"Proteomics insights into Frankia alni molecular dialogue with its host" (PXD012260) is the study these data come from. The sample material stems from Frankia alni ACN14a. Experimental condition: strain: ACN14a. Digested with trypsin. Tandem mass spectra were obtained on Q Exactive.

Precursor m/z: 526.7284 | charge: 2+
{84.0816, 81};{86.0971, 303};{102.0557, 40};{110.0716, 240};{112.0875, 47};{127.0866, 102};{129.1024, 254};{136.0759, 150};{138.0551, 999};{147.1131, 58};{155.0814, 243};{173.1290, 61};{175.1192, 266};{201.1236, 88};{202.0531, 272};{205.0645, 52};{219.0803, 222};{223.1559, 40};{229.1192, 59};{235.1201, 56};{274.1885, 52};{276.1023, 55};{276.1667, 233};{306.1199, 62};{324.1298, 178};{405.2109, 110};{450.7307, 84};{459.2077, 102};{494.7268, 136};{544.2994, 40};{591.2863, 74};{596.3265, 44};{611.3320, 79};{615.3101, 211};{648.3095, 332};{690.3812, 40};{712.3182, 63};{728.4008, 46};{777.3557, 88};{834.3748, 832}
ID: AM(+15.99)GEGWETR
How sure: confident
Backbone bonds with an ion: 7 of 8
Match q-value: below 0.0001
Measured neutral mass: 1051.442 Da
Identified fragments:
{84.0816, 81} <unknown>;{86.0971, 303} <unknown>;{102.0557, 40} <imm(E)>;{110.0716, 240} <unknown>;{112.0875, 47} <imm(R-NH3)>;{127.0866, 102} <unknown>;{129.1024, 254} <unknown>;{136.0759, 150} <unknown>;{138.0551, 999} <unknown>;{147.1131, 58} <unknown>;{155.0814, 243} <b2-CH4SO+>;{173.1290, 61} <unknown>;{175.1192, 266} <y1+>;{201.1236, 88} <unknown>;{202.0531, 272} <unknown>;{205.0645, 52} <unknown>;{219.0803, 222} <b2+>;{223.1559, 40} <unknown>;{229.1192, 59} <unknown>;{235.1201, 56} <unknown>;{274.1885, 52} <unknown>;{276.1023, 55} <b3+>;{276.1667, 233} <y2+>;{306.1199, 62} <unknown>;{324.1298, 178} <unknown>;{405.2109, 110} <y3+>;{450.7307, 84} <unknown>;{459.2077, 102} <unknown>;{494.7268, 136} <p-CH4SO++>;{544.2994, 40} <unknown>;{591.2863, 74} <y4+>;{596.3265, 44} <unknown>;{611.3320, 79} <unknown>;{615.3101, 211} <unknown>;{648.3095, 332} <y5+>;{690.3812, 40} <unknown>;{712.3182, 63} <unknown>;{728.4008, 46} <unknown>;{777.3557, 88} <y6+>;{834.3748, 832} <y7+>